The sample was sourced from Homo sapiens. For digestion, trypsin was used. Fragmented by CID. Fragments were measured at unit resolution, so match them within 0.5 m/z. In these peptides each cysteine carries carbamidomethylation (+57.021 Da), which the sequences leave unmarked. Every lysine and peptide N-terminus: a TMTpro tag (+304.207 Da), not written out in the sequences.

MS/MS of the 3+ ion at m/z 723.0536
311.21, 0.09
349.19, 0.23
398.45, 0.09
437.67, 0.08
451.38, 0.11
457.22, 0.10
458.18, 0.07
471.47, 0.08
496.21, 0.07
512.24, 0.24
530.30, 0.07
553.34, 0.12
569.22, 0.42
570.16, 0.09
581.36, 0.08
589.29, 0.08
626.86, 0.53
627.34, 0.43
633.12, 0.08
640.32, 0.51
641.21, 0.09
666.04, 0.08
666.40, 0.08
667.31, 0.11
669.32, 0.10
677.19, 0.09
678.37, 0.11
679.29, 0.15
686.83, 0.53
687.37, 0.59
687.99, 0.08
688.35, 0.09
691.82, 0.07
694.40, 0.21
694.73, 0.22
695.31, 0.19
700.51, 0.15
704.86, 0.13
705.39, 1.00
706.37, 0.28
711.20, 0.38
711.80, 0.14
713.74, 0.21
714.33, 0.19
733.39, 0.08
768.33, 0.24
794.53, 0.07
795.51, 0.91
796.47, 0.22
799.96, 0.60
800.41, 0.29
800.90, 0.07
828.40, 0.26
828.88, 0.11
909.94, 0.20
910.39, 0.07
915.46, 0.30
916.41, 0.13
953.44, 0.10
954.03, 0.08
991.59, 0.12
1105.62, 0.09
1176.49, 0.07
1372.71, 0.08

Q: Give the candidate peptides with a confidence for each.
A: YLLTPVNFFQAGYSSR
Conf.: 99%

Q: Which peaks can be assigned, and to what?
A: 795.51 is b4 | 799.96 is b11(2+) | 626.86 is b8(2+) | 686.83 is y12(2+) | 640.32 is y6 | 569.22 is y5 | 915.46 is y8 | 828.40 is b12(2+) | 768.33 is y7 | 512.24 is y4 | 349.19 is y3 | 796.47 is b4 iso1 | 694.40 is b3 | 909.94 is b13(2+) | 700.51 is b9(2+) | 916.41 is y8 iso1 | 553.34 is a2 | 991.59 is b6 | 953.44 is b14(2+) | 1105.62 is b7 | 570.16 is y5 iso1 | 641.21 is y6 iso1 | 398.45 is b4(2+) | 581.36 is b2 | 666.40 is a3 | 1372.71 is y12 | 1176.49 is y10

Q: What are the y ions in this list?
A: y3, y4, y5, y6, y7, y8, y10 and y12.

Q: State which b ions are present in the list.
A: b2, b3, b4, b6, b7, b8, b9, b11, b12, b13 and b14.

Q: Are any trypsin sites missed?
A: No, none.

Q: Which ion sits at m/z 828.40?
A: mz=828.40; ion=b12(2+); description=the first 12 residues (YLLTPVNFFQAG), charge 2+